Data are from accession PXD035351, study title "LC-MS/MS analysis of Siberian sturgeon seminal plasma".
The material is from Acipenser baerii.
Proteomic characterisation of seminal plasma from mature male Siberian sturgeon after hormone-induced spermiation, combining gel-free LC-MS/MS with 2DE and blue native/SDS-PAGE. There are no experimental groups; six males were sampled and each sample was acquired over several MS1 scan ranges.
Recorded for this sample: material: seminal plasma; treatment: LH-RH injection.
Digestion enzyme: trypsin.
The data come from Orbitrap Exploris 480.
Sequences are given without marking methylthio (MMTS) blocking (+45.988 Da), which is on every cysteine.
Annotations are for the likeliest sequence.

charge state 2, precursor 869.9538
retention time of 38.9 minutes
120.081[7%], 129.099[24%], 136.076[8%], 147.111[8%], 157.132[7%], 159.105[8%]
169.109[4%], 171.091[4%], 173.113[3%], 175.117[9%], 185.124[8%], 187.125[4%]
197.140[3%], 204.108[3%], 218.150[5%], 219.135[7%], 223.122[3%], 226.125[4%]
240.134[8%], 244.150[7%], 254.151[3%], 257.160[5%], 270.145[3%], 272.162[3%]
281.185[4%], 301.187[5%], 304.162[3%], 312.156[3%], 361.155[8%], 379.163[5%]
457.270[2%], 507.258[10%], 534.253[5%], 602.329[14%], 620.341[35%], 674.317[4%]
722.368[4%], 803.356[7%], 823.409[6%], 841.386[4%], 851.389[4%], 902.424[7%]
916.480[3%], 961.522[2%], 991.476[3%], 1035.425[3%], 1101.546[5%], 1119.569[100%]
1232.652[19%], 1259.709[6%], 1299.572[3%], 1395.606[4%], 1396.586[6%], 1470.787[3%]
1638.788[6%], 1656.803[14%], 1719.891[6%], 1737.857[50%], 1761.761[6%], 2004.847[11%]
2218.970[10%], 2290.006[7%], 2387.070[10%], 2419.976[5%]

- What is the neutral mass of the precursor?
  1737.893 Da, from (m/z − 1.00728) × 2.

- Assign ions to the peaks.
  m/z 147.111: y1
m/z 218.150: y2
m/z 722.368: y6
m/z 823.409: y7
m/z 1119.569: y10
m/z 1232.652: y11
m/z 379.163: b3
m/z 507.258: b4
m/z 620.341: b5
m/z 916.480: b8
m/z 1101.546: y10-H2O
m/z 1470.787: y13-H2O
m/z 361.155: b3-H2O
m/z 602.329: b5-H2O
m/z 257.160: int(QK)
m/z 674.317: int(PQATFE)
m/z 120.081: imm. F
m/z 136.076: imm. Y

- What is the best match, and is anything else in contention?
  {"YSQKLPQATFEEVAK": 0.99}